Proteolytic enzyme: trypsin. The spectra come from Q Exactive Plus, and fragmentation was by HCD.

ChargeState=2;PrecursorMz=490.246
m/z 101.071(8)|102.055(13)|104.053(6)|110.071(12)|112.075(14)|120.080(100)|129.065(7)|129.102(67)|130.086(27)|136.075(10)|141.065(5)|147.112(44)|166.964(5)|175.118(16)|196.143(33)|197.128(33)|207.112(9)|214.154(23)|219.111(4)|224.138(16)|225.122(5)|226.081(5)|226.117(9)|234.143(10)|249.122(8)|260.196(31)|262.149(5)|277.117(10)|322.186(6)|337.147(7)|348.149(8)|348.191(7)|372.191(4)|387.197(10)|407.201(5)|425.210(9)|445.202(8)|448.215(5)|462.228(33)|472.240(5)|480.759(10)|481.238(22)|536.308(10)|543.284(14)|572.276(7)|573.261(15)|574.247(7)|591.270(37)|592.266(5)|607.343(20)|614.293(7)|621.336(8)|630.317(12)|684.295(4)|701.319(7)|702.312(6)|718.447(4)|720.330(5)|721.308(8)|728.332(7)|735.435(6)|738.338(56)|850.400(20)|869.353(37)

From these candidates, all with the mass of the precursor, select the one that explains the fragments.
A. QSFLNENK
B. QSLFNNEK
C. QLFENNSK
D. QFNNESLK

Answer: C, QLFENNSK.

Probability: 99%
Annotated peaks:
101.071 a1
102.055 imm(E)
120.080 imm(F)
129.102 y1-H2O
130.086 y1-NH3
147.112 y1
214.154 a2
224.138 b2-H2O
225.122 b2-NH3
234.143 y2
249.122 internal FE-CO
277.117 internal FE
372.191 b3-NH3
445.202 y4-NH3
462.228 y4
481.238 prec-H2O 2+
573.261 y5-H2O
574.247 y5-NH3
591.270 y5
614.293 b5-H2O
720.330 y6-H2O
721.308 y6-NH3
728.332 b6-H2O
738.338 y6